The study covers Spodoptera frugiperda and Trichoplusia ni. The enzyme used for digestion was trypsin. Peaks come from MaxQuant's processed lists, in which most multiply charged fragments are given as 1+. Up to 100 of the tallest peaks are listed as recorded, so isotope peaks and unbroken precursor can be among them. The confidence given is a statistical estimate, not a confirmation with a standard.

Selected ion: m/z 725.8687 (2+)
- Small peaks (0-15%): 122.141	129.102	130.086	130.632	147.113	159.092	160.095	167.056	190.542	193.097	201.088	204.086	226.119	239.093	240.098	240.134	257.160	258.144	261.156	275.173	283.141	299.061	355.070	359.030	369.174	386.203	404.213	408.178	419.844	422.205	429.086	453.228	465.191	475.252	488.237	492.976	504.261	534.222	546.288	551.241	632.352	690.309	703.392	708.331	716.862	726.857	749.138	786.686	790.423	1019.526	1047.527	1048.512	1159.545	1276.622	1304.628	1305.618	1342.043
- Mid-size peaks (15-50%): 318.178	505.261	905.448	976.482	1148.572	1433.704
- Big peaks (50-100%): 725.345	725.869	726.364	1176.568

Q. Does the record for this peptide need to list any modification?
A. No, nothing to report.

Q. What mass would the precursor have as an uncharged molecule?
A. It is 1449.723 Da, since (m/z − 1.00728) × 2 gives that value.

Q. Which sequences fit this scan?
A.
  RTFVQASDAAEQK - 0.99

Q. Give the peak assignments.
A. y1-H2O at 129.102 | y1-NH3 at 130.086 | y1 at 147.113 | internal-AE at 201.088 | y2-H2O at 257.160 | y2-NH3 at 258.144 | y2 at 275.173 | y3-H2O at 386.203 | y3 at 404.213 | b8++ at 453.228 | y4 at 475.252 | y5 at 546.288 | b5 at 632.352 | b6 at 703.392 | precursor-H2O++ at 716.862 | precursor++ at 725.869 | precursor++ iso1 at 726.364 | b7 at 790.423 | b8 at 905.448 | b9 at 976.482 | a10 at 1019.526 | b10 at 1047.527 | a11 at 1148.572 | b11-NH3 at 1159.545 | b11 at 1176.568 | y12-H2O at 1276.622 | b12 at 1304.628

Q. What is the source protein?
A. Partner of xrn-2 protein 1-like (LOC118281042, A0A2H1VNE1, Spodoptera frugiperda), residues 85 to 97; number of other genes with the same peptide: 2.

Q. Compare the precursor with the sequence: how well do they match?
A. m/z calculated: 725.8679. Resulting error: +1.1 ppm.

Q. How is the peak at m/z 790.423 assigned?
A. The m/z 790.423 peak is b7, meaning the first 7 residues (RTFVQAS), charge 1+.

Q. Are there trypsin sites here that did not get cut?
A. 1 missed, following R1.